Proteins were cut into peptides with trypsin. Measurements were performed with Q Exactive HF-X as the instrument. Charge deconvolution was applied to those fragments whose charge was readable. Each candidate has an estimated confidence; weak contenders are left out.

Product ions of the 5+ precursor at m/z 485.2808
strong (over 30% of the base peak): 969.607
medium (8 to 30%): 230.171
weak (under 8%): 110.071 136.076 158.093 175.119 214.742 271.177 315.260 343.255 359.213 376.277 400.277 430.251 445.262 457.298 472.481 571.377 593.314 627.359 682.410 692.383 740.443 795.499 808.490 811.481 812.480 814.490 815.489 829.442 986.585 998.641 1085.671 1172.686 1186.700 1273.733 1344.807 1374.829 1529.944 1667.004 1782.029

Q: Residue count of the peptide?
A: 14 residues long.

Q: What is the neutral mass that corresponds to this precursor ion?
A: Multiplying (m/z − 1.00728) by 5 gives a neutral mass of 2421.368 Da.

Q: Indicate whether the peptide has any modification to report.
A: Yes. To be listed: a TMT 6/10/11-plex tag on the N-terminus, a TMT 6/10/11-plex tag on K6, oxidation on M9 and a TMT 6/10/11-plex tag on K13.

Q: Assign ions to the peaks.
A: 110.07 -> imm H, 136.08 -> imm Y, 158.09 -> y1-NH3, 175.12 -> y1, 230.17 -> intact tag, 359.21 -> b1, 430.25 -> b2, 472.48 -> p-CH4SO^5, 593.31 -> b3, 692.38 -> b4, 829.44 -> b5, 986.59 -> y6-CH4SO, 1172.69 -> y8-CH4SO, 1186.70 -> b6, 1273.73 -> b7, 1529.94 -> y9-CH4SO, 1667.00 -> y10-CH4SO

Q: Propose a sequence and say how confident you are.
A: {"[TMT6plex]-EAYVHK[TMT6plex]SVM[Oxidation]EELK[TMT6plex]R": "99%"}

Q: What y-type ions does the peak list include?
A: y1.